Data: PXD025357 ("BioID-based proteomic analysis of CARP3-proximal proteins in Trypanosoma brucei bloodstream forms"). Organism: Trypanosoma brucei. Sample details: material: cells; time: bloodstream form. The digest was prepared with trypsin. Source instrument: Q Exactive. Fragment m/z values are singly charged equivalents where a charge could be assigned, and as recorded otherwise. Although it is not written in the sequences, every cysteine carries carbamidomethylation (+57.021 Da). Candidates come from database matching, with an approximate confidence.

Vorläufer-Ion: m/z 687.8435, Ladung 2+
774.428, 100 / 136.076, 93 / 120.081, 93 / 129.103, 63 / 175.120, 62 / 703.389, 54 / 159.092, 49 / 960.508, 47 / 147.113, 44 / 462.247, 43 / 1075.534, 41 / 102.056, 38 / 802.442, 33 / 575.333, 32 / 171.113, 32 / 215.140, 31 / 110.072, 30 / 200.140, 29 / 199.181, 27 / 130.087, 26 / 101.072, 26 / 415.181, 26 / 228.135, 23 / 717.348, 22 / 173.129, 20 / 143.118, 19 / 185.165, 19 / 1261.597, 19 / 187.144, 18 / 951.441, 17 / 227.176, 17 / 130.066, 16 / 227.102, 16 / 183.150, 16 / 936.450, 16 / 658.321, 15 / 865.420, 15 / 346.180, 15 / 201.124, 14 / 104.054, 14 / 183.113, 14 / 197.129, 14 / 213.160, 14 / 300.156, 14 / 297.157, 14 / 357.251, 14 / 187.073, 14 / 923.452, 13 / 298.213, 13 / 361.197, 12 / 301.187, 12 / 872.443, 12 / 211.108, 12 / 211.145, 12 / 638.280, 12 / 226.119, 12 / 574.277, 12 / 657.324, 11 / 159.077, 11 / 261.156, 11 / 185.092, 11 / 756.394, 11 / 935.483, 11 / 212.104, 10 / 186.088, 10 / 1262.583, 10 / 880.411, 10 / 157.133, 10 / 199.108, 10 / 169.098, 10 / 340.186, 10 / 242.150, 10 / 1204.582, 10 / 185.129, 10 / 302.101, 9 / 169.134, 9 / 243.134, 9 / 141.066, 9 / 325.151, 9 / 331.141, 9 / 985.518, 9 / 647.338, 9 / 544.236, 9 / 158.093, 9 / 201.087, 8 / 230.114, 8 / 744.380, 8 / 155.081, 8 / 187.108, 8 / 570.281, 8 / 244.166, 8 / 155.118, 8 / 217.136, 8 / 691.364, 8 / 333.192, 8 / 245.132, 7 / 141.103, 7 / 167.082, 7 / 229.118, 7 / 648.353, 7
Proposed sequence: LGEDWAQITWR, firm
Modifications: none; Formula: C63H91N17O18; Calculated mass: 1373.6728 Da; Explained intensity: 33%; Bonds covered: 10 of 10; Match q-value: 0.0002; Protein match: Fibronectin type-III domain-containing protein (Tb09.160.0650, Q38FX4); Residues: 2669-2679; Organism: Trypanosoma brucei; Precursor neutral mass: 1373.672 Da
Assignments:
y6 774.428
y1 175.120
y5 703.389
W immonium 159.092
y7 960.508
y3 462.247
y8 1075.534
E immonium 102.056
y4 575.333
b2 171.113
Q immonium 101.072
b4 415.181
a2 143.118
y10 1261.597
b3 300.156
y2 361.197
y9 1204.582
GED internal 302.101
y1-NH3 158.093